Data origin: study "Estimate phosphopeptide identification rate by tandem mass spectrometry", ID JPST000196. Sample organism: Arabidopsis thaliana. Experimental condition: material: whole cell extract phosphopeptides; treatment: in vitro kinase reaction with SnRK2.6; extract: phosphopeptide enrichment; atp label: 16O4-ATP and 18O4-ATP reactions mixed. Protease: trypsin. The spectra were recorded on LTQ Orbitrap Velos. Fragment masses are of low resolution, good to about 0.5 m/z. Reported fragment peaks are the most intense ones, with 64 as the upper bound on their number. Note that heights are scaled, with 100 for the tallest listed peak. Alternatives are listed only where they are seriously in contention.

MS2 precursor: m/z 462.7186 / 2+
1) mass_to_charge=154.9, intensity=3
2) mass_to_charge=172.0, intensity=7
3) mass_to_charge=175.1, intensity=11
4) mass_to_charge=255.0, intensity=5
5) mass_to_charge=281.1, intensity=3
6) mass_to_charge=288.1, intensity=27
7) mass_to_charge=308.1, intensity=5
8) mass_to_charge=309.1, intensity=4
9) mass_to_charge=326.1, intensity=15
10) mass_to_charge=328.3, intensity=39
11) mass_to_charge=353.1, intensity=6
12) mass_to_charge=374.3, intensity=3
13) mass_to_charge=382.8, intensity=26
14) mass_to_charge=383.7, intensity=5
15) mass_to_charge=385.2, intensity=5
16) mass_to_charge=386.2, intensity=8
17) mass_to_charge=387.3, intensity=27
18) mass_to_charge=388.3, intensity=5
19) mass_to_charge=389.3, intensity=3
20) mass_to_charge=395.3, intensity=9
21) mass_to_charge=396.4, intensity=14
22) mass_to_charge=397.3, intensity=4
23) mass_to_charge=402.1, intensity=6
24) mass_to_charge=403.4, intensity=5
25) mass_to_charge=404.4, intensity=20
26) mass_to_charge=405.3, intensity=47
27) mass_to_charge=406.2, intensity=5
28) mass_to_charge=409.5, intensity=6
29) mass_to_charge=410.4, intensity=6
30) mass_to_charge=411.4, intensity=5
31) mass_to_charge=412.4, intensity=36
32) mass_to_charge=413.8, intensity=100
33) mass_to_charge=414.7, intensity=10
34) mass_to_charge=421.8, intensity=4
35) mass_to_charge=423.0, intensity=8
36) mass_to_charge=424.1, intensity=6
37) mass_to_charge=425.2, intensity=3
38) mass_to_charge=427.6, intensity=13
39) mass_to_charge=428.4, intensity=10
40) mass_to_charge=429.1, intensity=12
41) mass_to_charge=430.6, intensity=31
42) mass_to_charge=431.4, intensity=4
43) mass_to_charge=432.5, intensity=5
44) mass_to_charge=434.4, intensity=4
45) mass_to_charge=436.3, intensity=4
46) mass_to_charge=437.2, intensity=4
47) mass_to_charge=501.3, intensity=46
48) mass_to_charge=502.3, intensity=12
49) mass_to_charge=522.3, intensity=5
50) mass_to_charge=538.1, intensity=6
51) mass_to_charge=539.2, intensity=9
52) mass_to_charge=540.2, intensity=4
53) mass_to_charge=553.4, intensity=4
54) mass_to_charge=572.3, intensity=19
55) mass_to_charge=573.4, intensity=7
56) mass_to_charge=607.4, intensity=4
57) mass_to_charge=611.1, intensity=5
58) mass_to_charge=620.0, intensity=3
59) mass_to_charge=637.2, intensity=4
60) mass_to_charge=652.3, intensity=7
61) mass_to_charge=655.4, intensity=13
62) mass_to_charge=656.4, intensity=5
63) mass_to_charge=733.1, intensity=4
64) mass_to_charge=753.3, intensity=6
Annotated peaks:
413.8 precursor-H3PO4 2+
501.3 y4
328.3 y6-H3PO4 2+
288.1 y2
387.3 y3
572.3 y5
326.1 b4-H3PO4
655.4 y6-H3PO4
502.3 y4 isotope
175.1 y1
539.2 b6-H3PO4
652.3 b7-H3PO4
573.4 y5 isotope
172.0 b2
353.1 b3
538.1 b5
753.3 y6
424.1 b4
388.3 y3 isotope
255.0 b3-H3PO4
656.4 y6-H3PO4 isotope
540.2 b6-H3PO4 isotope
637.2 b6
154.9 b2-NH3
Match: GNT[+79.9663]ANVIR 99%
Chemical formula: C34H62N13O15P
Theoretical neutral mass: 923.4226 Da
Precursor error: +0.1 ppm
Cleavages seen: 6 of 7
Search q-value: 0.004
Precursor neutral mass: 923.423 Da
Order not shown by the fragments: G1-N2